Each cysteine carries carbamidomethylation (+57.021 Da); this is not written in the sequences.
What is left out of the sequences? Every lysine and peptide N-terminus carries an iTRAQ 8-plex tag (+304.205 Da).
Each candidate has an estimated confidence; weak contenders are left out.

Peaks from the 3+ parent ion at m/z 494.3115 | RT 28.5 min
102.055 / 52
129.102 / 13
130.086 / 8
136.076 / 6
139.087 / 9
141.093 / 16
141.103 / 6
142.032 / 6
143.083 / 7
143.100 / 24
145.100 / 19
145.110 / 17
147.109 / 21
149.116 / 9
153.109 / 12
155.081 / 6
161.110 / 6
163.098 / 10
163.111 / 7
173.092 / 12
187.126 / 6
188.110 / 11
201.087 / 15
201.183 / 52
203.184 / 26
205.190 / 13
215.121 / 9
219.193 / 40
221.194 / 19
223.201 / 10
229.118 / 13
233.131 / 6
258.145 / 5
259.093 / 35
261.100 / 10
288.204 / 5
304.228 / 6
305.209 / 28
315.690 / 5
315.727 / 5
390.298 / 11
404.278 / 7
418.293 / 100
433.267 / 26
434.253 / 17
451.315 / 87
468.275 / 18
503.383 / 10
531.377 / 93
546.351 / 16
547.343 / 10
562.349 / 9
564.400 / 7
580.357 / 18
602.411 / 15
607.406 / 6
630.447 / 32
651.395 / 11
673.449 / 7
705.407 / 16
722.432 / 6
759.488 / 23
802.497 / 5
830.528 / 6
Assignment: LLVEAAEK (0.99)
Elemental formula: C53[13C]14H117N15[15N]2O19; Calculated mass: 1479.9122 Da; Cleavages seen: 7 of 7; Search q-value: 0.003; Species: Microcystis aeruginosa
What each peak is: 102.055 E immonium; 305.209 intact tag; 390.298 a1; 418.293 b1; 451.315 y1; 503.383 a2; 531.377 b2; 562.349 y2-H2O; 580.357 y2; 630.447 b3; 651.395 y3; 705.407 y4-NH3; 722.432 y4; 759.488 b4; 830.528 b5

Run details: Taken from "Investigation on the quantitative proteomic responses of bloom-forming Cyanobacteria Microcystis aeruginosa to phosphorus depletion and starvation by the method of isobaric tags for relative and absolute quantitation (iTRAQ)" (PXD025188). Source species: Microcystis aeruginosa. Conditions of this sample: strain: FACHB-905; material: cells; medium: BG-11 with varied phosphorus; time: 7 days; mixed conditions: phosphorus 5.4 mg/L (2 replicates), 0.054 mg/L (3 replicates), 0 mg/L (3 replicates); fraction: SCX fraction 7. Protein cleavage by trypsin. Spectra were acquired by HCD fragmentation; the instrument was Q Exactive HF.